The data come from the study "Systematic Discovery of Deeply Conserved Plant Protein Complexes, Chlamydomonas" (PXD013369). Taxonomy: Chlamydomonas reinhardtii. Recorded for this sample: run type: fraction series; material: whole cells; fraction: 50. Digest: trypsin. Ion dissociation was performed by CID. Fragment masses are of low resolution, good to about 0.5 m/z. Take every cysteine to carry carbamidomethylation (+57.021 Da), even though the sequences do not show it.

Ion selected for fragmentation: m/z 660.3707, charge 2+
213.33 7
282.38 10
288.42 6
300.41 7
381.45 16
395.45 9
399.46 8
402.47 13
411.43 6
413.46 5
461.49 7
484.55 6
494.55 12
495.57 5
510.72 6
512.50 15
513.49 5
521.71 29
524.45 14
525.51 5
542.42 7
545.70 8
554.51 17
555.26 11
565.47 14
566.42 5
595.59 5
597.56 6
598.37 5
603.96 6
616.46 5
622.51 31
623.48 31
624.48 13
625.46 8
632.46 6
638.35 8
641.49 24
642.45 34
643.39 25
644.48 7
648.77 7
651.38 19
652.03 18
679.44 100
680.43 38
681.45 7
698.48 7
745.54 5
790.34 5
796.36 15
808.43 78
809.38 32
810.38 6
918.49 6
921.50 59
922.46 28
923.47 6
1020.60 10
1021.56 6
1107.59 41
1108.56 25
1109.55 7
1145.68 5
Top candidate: LVSVLEGGYNLR
P(correct): 99%
Elemental formula: C59H98N16O18 | Calculated monoisotopic mass: 1318.7245 Da | Protein: Histone deacetylase domain-containing protein (CHLRE_11g477800v5, A0A2K3D8H4) | Position in protein: 917-928 | Organism: Chlamydomonas reinhardtii | Order not shown by the fragments: none
Marked peaks: 288.42 y2 | 402.47 y3 | 565.47 y4 | 622.51 y5 | 679.44 y6 | 808.43 y7 | 921.50 y8 | 461.49 y8^2+ | 1020.60 y9 | 1107.59 y10 | 554.51 y10^2+ | 603.96 y11^2+ | 213.33 b2 | 300.41 b3 | 399.46 b4 | 512.50 b5 | 641.49 b6 | 698.48 b7 | 918.49 b9 | 1145.68 b11 | 790.34 y7-H2O | 282.38 b3-H2O | 381.45 b4-H2O | 494.55 b5-H2O | 484.55 a5 | 651.38 prec-H2O^2+ | 495.57 b5-H2O isotope | 513.49 b5 isotope | 566.42 y4 isotope | 680.43 y6 isotope | 809.38 y7 isotope | 922.46 y8 isotope | 1021.56 y9 isotope | 1108.56 y10 isotope